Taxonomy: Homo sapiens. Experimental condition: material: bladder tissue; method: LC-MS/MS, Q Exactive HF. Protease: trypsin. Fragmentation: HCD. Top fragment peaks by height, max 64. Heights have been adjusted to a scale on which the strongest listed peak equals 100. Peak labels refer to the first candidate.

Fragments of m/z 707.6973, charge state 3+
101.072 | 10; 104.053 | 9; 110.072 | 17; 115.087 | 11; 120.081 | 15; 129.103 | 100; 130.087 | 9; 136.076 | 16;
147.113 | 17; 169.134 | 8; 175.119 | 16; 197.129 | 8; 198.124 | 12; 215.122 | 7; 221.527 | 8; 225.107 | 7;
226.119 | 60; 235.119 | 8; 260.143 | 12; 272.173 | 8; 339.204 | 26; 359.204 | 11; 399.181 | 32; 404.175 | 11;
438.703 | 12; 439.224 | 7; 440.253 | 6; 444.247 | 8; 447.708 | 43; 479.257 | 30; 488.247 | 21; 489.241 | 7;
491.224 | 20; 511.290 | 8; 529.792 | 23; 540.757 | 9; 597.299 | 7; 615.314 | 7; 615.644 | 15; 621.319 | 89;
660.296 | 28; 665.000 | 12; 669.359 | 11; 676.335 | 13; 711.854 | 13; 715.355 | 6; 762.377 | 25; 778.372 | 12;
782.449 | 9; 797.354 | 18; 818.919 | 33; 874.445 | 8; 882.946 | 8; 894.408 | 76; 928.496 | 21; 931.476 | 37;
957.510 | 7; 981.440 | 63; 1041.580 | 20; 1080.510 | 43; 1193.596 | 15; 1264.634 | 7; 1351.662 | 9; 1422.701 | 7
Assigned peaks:
175.119: y1
272.173: y2
359.204: y3
488.247: y4
660.296: y6
797.354: y7
399.181: y7²⁺
894.408: y8
447.708: y8²⁺
981.440: y9
491.224: y9²⁺
1080.510: y10
540.757: y10²⁺
1193.596: y11
597.299: y11²⁺
1264.634: y12
1351.662: y13
676.335: y13²⁺
1422.701: y14
711.854: y14²⁺
762.377: y15²⁺
818.919: y16²⁺
882.946: y17²⁺
931.476: y18²⁺
621.319: y18³⁺
665.000: y19³⁺
260.143: b2
928.496: b9
1041.580: b10
438.703: y8-H2O²⁺
198.124: PQ-CO internal
226.119: PQ internal
235.119: PH internal
339.204: PQL internal
440.253: PQLT internal
511.290: PQLTA internal
101.072: Q immonium
104.053: M immonium
110.072: H immonium
Candidates: {"KMPQLTASAIVSPHGDESPR": "high, 99%"}
Modified residues: none; Formula: C90H149N27O30S; Error: +0.8 ppm; Bond coverage: 18 of 19; Protein match: TAF6-like RNA polymerase II p300/CBP-associated factor-associated factor 65 kDa subunit 6L (TAF6L, Q9Y6J9); Organism: Homo sapiens; Observed mass: 2120.070 Da; Stretches of unproven order: G15-D16